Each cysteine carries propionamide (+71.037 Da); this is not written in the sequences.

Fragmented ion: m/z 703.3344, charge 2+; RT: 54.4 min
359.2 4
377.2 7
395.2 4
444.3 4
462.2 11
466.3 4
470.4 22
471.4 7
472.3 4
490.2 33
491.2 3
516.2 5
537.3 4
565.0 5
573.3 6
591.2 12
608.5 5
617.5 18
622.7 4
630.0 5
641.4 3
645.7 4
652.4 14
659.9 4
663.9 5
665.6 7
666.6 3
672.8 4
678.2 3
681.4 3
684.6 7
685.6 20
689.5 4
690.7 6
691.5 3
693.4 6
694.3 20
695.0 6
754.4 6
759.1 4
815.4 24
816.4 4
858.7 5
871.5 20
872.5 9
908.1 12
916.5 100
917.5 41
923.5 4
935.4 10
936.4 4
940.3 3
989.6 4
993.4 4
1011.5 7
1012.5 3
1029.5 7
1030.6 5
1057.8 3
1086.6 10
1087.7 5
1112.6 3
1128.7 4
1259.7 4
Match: GDFGITYDAATFK (0.99)
Modified residues: none
Intensity explained: 60%
Bonds covered: 11 of 12
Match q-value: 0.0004
Order not shown by the fragments: G1-D2
Fragment matches:
* 395.2 = y3+
* 466.3 = y4+
* 537.3 = y5+
* 652.4 = y6+
* 815.4 = y7+
* 916.5 = y8+
* 1029.5 = y9+
* 1086.6 = y10+
* 617.5 = y11++
* 490.2 = b5+
* 591.2 = b6+
* 754.4 = b7+
* 940.3 = b9+
* 1011.5 = b10+
* 1112.6 = b11+
* 1259.7 = b12+
* 359.2 = b4-H2O+
* 573.3 = b6-H2O+
* 993.4 = b10-H2O+
* 462.2 = a5+
* 694.3 = precursor-H2O++
* 491.2 = b5+ 13C
* 816.4 = y7+ 13C
* 917.5 = y8+ 13C
* 1030.6 = y9+ 13C
* 1087.7 = y10+ 13C

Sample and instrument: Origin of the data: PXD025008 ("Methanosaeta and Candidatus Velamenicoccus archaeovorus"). The sample: run type: fraction series; organism: Methanosaeta and Candidatus Velamenicoccus archaeovorus (enrichment culture); material: cells; medium: methanogenic medium with limonene as carbon source; fraction: gel slice 01. The digesting enzyme was trypsin. Mass spectrometer: LTQ Orbitrap Velos. Fragmentation method: CID. Fragment masses are of low resolution, good to about 0.5 m/z.